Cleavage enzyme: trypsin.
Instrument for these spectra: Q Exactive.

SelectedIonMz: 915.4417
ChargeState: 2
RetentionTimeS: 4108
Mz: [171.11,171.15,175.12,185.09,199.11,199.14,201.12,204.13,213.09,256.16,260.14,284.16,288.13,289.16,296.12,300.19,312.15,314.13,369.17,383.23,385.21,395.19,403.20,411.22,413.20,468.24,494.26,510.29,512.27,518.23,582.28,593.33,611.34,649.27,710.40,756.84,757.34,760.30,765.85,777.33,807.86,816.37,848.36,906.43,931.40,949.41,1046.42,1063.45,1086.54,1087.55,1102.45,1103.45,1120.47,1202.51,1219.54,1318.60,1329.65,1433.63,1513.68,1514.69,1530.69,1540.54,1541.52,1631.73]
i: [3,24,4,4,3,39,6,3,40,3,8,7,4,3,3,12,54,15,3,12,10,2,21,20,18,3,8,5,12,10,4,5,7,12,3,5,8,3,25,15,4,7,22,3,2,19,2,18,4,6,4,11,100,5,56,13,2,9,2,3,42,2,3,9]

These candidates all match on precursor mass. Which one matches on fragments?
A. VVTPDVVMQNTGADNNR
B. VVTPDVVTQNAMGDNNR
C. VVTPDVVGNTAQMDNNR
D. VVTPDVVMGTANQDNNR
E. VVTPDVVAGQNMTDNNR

The answer is C. b and y ion matches: 17 for A, 18 for B, 22 for C, 17 for D and 17 for E.

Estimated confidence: firm, 99%
Explained peaks:
int TP-CO 171.11
a2 171.15
y1 175.12
int PD-CO 185.09
int TP 199.11
b2 199.14
int VT 201.12
int PD 213.09
int VVG 256.16
y2 289.16
int TPD-H2O 296.12
b3 300.19
int PDV 312.15
int TPD 314.13
y3 403.20
int PDVV 411.22
int VTPD 413.20
int PDVVG 468.24
b5-H2O 494.26
b5 512.27
y4 518.23
int PDVVGN 582.28
b6-H2O 593.33
b6 611.34
y5 649.27
b7 710.40
y14-H2O++ 756.84
y14-NH3++ 757.34
y6-NH3 760.30
y14++ 765.85
y6 777.33
y15-NH3++ 807.86
y15++ 816.37
y7 848.36
parent-H2O++ 906.43
y8-H2O 931.40
y8 949.41
y9-NH3 1046.42
y9 1063.45
y10-H2O 1102.45
y10-NH3 1103.45
y10 1120.47
y11-NH3 1202.51
y11 1219.54
y12 1318.60
y13 1433.63
y14 1530.69
y15 1631.73